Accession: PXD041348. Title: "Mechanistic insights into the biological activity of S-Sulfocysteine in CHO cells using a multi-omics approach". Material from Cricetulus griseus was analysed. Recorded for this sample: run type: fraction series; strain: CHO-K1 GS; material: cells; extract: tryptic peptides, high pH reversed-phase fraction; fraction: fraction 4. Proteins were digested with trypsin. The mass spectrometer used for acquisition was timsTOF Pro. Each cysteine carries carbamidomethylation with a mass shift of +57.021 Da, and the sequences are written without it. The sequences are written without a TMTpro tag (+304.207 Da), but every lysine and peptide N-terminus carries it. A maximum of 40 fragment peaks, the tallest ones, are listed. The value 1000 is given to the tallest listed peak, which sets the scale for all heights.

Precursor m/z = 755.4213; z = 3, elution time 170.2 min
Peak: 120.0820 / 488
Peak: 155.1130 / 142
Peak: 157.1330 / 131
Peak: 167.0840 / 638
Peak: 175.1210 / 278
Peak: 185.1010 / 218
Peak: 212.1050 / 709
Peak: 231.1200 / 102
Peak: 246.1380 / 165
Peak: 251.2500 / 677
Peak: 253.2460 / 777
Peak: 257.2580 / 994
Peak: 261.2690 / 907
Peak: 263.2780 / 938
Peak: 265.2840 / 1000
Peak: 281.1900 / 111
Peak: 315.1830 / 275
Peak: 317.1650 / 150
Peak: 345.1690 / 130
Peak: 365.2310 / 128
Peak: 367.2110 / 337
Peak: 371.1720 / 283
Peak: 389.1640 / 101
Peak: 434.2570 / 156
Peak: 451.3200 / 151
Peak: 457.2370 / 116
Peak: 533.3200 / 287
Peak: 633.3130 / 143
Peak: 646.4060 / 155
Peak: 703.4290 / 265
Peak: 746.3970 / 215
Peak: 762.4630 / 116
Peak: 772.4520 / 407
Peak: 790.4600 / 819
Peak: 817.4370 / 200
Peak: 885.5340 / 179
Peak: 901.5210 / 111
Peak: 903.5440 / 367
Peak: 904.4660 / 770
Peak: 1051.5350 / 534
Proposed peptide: EVLGSLPNVFSALCLNAR
Probability: 0.99
Molecular formula: C94[13C]7H167N25[15N]2O29S; Calculated mass: 2263.2319 Da; Error: +4.5 ppm; Bonds covered: 12 of 17; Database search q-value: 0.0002; Neutral mass: 2263.242 Da; Stretches of unproven order: P7-V9, C14-A17
Assignments:
  120.0820 immonium F
  175.1210 y1
  317.1650 y5 2+
  434.2570 b1
  533.3200 b2
  633.3130 y5
  646.4060 b3
  703.4290 b4
  746.3970 y6
  762.4630 a5
  772.4520 b5-H2O
  790.4600 b5
  817.4370 y7
  885.5340 b6-H2O
  903.5440 b6
  904.4660 y8
  1051.5350 y9